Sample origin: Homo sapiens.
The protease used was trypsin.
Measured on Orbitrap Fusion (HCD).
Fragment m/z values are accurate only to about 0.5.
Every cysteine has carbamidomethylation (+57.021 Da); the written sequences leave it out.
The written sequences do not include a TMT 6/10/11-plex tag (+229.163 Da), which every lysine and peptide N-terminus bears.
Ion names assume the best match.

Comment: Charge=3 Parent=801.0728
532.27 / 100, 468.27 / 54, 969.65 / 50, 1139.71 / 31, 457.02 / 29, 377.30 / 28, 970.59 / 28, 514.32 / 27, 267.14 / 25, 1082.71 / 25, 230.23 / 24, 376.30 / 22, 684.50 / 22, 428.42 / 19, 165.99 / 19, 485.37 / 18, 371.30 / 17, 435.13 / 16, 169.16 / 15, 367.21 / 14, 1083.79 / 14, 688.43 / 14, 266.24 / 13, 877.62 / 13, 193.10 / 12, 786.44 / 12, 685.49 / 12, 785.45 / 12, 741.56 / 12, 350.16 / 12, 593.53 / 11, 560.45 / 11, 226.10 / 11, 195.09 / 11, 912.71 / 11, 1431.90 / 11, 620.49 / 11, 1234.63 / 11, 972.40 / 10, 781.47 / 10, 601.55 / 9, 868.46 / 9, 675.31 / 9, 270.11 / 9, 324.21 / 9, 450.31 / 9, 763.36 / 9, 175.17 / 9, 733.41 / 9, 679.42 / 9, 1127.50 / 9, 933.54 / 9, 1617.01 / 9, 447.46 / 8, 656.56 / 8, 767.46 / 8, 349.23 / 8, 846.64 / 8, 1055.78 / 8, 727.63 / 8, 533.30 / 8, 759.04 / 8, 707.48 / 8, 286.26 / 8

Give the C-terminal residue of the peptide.
Methionine, M.

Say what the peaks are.
y1+: 165.99
y2+: 267.14
a1+: 349.23
b1+: 377.30
b7++: 428.42
y4+: 435.13
b8++: 457.02
y5-H2O+: 514.32
y5+: 532.27
y5+ isotope: 533.30
b4+: 684.50
b4+ isotope: 685.49
y7+: 688.43
b13-H2O++: 707.48
b5+: 741.56
y8-H2O+: 767.46
y8+: 785.45
b8+: 912.71
b9+: 969.65
b10+: 1082.71
b10+ isotope: 1083.79
b11+: 1139.71
b13+: 1431.90
b15+: 1617.01

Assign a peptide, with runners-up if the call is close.
FPPLGGGGGIGYEANPGVPPATM[Oxidation]
Confidence: 99%